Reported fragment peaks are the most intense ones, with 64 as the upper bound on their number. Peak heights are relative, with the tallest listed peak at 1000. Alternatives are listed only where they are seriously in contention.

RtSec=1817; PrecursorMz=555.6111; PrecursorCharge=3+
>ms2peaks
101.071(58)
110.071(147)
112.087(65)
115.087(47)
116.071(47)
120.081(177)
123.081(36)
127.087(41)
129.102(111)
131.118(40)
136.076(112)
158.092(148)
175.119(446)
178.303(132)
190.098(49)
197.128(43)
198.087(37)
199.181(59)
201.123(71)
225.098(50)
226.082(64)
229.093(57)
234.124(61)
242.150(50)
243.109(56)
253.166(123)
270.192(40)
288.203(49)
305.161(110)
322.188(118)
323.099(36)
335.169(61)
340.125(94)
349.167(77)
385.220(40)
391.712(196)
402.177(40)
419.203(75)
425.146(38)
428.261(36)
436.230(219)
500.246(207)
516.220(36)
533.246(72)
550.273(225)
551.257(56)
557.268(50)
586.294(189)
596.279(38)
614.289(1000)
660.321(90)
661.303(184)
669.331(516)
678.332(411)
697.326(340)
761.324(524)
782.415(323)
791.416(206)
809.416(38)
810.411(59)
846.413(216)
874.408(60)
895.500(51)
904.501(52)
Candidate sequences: {"LRDDGGM[Oxidation]ILQNNFR": 0.99}
Calculated mass: 1663.8100 Da; Error: +0.9 ppm; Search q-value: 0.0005; Observed mass: 1663.811 Da; Order not fixed by the main ion series: L1-R2
Assignments: 101.071 (Imm-Q); 112.087 (Imm-R-NH3); 120.081 (Imm-F); 127.087 (b2-NH3++); 158.092 (y1-NH3); 175.119 (y1); 229.093 (int NN); 242.150 (int LQ); 243.109 (int QN); 253.166 (b2-NH3); 270.192 (b2); 305.161 (y2-NH3); 322.188 (y2); 385.220 (b3); 419.203 (y3-NH3); 436.230 (y3); 500.246 (b4); 533.246 (y4-NH3); 550.273 (y4); 557.268 (b5); 586.294 (a6); 596.279 (b6-H2O); 614.289 (b6); 661.303 (y5-NH3); 678.332 (y5); 697.326 (b7-CH4SO); 761.324 (b7); 791.416 (y6); 810.411 (b8-CH4SO); 846.413 (a8); 874.408 (b8); 904.501 (y7)

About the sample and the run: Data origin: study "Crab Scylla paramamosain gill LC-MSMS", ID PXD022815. Taxonomy: Scylla paramamosain. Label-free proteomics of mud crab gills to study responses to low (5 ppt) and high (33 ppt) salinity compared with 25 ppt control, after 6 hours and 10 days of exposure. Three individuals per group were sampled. enzyme=trypsin. Mass spectrometer: Orbitrap Fusion Lumos. Fragmentation method: HCD.